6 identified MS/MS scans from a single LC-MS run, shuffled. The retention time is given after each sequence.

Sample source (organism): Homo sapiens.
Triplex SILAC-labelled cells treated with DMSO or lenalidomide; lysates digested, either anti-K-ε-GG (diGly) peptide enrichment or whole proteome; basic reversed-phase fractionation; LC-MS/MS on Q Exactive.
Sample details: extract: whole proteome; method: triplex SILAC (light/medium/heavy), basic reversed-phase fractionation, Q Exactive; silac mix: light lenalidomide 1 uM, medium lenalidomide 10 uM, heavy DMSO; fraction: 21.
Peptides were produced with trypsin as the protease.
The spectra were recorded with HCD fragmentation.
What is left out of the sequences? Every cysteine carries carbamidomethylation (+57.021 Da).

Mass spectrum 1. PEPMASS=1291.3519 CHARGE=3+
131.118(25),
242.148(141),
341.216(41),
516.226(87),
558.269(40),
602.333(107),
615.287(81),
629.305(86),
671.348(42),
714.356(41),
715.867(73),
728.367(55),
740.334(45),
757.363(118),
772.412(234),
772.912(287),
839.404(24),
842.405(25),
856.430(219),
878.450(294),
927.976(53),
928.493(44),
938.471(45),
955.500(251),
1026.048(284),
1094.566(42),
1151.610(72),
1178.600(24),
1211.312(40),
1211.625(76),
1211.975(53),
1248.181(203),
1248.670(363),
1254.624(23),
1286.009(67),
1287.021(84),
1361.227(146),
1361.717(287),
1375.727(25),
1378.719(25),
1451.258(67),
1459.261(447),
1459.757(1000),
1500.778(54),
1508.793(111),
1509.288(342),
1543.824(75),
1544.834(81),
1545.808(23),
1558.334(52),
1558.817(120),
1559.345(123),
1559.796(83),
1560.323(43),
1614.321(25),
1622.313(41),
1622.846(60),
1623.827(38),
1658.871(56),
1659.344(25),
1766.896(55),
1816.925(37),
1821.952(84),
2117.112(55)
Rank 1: LQVGCAQVVPVPEPPLHPVVPDLPSSVVFPDREAAR
Posterior probability: 99%
Also possible: none close
Fragment annotation:
b2	242.148
b3	341.216
b5	558.269
y5	602.333
b6	629.305
PEPPLH internal	671.348
y13++	715.867
b7-NH3	740.334
b7	757.363
y14++	772.412
y14++ iso1	772.912
b8-NH3	839.404
b8	856.430
y16++	878.450
y17++	927.976
b9-NH3	938.471
b9	955.500
y19++	1026.048
y20++	1094.566
b11	1151.610
y23++	1248.181
b12	1248.670
y25++	1361.227
y27++	1459.261
y27++ iso1	1459.757
y28++	1508.793
y28++ iso1	1509.288
y14	1543.824
y14 iso1	1544.834
y29++	1558.334
y15	1658.871
b17	1821.952
b20	2117.112
Elution time: 90.3 minutes

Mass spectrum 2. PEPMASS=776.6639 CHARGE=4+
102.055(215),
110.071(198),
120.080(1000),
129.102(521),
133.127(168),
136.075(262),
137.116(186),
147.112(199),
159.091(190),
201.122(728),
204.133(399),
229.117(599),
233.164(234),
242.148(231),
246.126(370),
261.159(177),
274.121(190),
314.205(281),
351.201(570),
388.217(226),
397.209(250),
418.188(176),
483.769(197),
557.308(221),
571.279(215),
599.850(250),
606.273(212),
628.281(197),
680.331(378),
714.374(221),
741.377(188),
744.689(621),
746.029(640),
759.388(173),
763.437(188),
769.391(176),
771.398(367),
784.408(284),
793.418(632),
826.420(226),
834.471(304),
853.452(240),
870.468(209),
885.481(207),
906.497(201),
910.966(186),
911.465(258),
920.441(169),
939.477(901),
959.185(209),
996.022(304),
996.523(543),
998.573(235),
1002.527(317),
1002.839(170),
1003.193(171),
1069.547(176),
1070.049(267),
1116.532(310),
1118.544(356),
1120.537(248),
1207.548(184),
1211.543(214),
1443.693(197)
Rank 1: VEADRPGKLFIGGLNTETNEKALEAVFGK
Posterior probability: 99%
Also possible: none close
Fragment annotation:
imm(E)	102.055
imm(F)	120.080
y1-H2O	129.102
y1	147.112
a2	201.122
y2	204.133
b2	229.117
y5++	261.159
y3	351.201
b9++	483.769
b10++	557.308
b5	571.279
y7	763.437
y8	834.471
b8	853.452
y17++	910.966
y17++ iso1	911.465
y18++	939.477
y27+++	959.185
y19++	996.022
y19++ iso1	996.523
y20++	1069.547
y20++ iso1	1070.049
Elution time: 78.1 minutes

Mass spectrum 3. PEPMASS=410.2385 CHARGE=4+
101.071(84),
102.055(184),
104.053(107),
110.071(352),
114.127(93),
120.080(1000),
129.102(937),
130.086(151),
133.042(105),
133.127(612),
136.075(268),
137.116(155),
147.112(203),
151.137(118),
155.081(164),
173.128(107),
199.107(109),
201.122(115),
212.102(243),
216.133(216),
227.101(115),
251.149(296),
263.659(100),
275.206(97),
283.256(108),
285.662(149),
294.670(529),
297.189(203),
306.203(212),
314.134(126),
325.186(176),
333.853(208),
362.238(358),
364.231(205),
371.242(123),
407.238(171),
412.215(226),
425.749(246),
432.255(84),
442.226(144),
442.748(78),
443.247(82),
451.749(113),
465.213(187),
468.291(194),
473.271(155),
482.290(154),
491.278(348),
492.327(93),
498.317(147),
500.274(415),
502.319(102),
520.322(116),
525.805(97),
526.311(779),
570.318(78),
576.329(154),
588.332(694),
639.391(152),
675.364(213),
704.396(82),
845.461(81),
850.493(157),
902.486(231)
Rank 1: FKIHIPGGLSPESKK
Posterior probability: 99%
Also possible: none close
Fragment annotation:
imm(E)	102.055
imm(H)	110.071
imm(F)	120.080
y1-H2O	129.102
y1-NH3	130.086
y1	147.112
PG internal	155.081
LS-CO internal	173.128
PE-CO internal	199.107
LS internal	201.122
PGG internal	212.102
SK internal	216.133
PE internal	227.101
IH internal	251.149
b4++	263.659
y2	275.206
y5-H2O++	285.662
y5++	294.670
SPE internal	314.134
IPGG internal	325.186
y10+++	333.853
y3	362.238
IHI internal	364.231
b3-H2O	371.242
PGGLS internal	412.215
b8++	425.749
PESK internal	442.226
y9-H2O++	442.748
y9-H2O++ iso1	443.247
y9++	451.749
y4-H2O	473.271
b9++	482.290
y4	491.278
KIHI internal	492.327
a4	498.317
y10++	500.274
b10++	525.805
b4	526.311
y5-H2O	570.318
y5	588.332
b5	639.391
y6	675.364
y8	845.461
b8	850.493
y9	902.486
Elution time: 48.2 minutes

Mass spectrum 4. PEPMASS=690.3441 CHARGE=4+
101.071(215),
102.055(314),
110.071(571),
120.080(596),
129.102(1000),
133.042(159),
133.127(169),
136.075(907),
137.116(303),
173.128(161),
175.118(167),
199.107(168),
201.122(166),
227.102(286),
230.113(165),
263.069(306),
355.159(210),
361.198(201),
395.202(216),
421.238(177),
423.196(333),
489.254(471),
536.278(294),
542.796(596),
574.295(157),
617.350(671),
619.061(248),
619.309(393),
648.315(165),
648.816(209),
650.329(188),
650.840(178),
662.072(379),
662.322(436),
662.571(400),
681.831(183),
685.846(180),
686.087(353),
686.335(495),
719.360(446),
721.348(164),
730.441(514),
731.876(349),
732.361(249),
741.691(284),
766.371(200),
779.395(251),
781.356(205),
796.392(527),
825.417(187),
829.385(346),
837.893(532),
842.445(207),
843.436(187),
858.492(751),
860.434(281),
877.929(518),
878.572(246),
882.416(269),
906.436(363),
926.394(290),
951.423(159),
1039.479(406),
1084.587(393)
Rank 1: IGDHITECLKEYTNPEQIKQWR
Posterior probability: 99%
Also possible: none close
Fragment annotation:
imm(Q)	101.071
imm(E)	102.055
imm(H)	110.071
imm(C(cam))	133.042
imm(Y)	136.075
y1	175.118
PE-CO internal	199.107
PE internal	227.102
PEQ internal	355.159
y2	361.198
a4	395.202
y6-NH3++	421.238
b4	423.196
y3	489.254
b5	536.278
y8++	542.796
y4	617.350
y19++++	619.061
b6-H2O	619.309
b11++	648.816
y21++++	662.072
y21++++ iso1	662.322
y21++++ iso2	662.571
prec-H2O++++	685.846
prec-NH3++++	686.087
prec-NH3++++ iso1	686.335
b12-H2O++	721.348
y5	730.441
y11++	731.876
y17+++	741.691
b7	766.371
y18+++	779.395
y12++	796.392
b14-NH3++	829.385
b14++	837.893
y6	858.492
y13++	860.434
y21+++	882.416
b8	926.394
b9	1039.479
y8	1084.587
Elution time: 63.9 minutes

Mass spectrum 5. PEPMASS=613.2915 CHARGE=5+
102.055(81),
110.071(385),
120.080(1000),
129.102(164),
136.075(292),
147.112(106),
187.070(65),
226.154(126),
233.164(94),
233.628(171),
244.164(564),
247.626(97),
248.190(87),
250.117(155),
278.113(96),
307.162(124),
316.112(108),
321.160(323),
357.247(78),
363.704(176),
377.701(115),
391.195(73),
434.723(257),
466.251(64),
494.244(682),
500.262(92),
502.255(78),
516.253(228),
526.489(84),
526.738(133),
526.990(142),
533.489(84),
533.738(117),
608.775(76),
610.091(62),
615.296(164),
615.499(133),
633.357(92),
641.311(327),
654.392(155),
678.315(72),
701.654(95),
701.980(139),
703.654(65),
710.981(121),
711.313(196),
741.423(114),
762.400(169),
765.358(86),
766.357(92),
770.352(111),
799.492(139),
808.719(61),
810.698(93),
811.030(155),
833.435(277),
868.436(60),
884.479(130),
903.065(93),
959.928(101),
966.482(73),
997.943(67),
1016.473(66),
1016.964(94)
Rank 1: AREHFINYLTQCHCYHVAEFELPK
Posterior probability: 99%
Also possible: none close
Fragment annotation:
imm(E)	102.055
imm(H)	110.071
imm(F)	120.080
y1-H2O	129.102
imm(Y)	136.075
y1	147.112
y2-H2O	226.154
y2	244.164
b4++	247.626
NY-CO internal	250.117
NY internal	278.113
b5++	321.160
y3	357.247
b6++	377.701
INY internal	391.195
b7++	434.723
a4	466.251
b4	494.244
b8++	516.253
y5	633.357
b5	641.311
b16+++	710.981
b16+++ iso1	711.313
y6	762.400
y12++	765.358
prec++++	766.357
y18+++	770.352
b19+++	810.698
b19+++ iso1	811.030
y7	833.435
b7	868.436
y15++	959.928
y16++	1016.473
Elution time: 64.6 minutes

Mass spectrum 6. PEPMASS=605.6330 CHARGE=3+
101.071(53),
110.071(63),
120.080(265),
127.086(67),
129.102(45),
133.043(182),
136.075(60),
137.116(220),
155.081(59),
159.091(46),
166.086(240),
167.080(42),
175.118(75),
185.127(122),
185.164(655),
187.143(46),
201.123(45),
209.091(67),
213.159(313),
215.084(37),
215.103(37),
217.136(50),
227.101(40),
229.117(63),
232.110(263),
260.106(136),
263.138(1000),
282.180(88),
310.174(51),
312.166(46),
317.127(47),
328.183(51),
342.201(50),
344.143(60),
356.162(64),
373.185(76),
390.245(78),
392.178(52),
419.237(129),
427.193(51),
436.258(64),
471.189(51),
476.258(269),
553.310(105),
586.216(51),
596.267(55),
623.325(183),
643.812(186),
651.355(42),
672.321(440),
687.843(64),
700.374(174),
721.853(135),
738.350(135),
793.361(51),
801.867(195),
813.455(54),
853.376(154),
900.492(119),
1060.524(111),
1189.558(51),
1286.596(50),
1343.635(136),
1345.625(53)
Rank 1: LVCVGPECSLFYSKR
Posterior probability: 99%
Also possible: none close
Fragment annotation:
imm(F)	120.080
GP-CO internal	127.086
imm(C(cam))	133.043
imm(Y)	136.075
GP internal	155.081
y1	175.118
a2	185.164
SL internal	201.123
PE-H2O internal	209.091
b2	213.159
PE internal	227.101
VC-CO internal	232.110
VC internal	260.106
CVG internal	317.127
b3	373.185
y3	390.245
y4	553.310
y10++	643.812
y11++	672.321
y5	700.374
y12++	721.853
y13-NH3++	793.361
y13++	801.867
y6	813.455
y7	900.492
y8	1060.524
y9	1189.558
y10	1286.596
y11	1343.635
Elution time: 58.9 minutes